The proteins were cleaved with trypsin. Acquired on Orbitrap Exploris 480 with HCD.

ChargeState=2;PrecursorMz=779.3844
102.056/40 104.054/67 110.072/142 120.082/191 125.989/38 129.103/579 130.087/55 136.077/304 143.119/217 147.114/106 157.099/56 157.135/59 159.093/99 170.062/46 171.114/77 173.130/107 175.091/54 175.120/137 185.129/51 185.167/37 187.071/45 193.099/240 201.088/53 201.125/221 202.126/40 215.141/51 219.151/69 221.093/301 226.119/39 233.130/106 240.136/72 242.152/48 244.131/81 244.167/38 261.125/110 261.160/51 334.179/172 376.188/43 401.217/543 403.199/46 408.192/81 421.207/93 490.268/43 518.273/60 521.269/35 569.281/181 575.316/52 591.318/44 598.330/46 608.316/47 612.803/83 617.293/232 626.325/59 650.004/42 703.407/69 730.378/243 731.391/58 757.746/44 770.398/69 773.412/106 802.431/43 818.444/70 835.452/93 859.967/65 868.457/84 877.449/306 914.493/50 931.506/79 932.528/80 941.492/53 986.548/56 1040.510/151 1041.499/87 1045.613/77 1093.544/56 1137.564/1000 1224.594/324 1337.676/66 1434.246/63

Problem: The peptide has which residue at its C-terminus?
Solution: Arginine (R).

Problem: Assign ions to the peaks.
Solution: 175.120 y1 +R, 401.217 y3 +PE, 617.293 y5 +TD, 730.378 y6 +I, 877.449 y7 +F, 1040.510 y8 +Y, 1137.564 y9 +P, 569.281 y9^2, 1224.594 y10 +S, 612.803 y10^2, 1337.676 y11 +L, 221.093 b2 +GY, 334.179 b3 +L, 421.207 b4 +S, 941.492 b8, 403.199 b4-18, 193.099 a2, 173.130 internal LS-28, 201.125 internal LS, 215.141 internal IT, 233.130 internal PY-28, 261.125 internal PY, 261.160 internal FI, 408.192 internal PYF, 102.056 E immonium, 120.082 F immonium, 136.077 Y immonium, 202.126 internal LS 13C

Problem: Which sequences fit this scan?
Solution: GYLSPYFITDPER (99%)

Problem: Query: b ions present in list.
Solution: b2, b3, b4 and b8.

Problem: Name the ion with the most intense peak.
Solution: At m/z 1137.564: y9, corresponding to the last 9 residues (PYFITDPER), charge 1+.

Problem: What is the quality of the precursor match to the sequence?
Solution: The error is +2.0 ppm relative to the theoretical m/z of 779.3828.

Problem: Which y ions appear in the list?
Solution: y1, y3, y5, y6, y7, y8, y9, y10 and y11.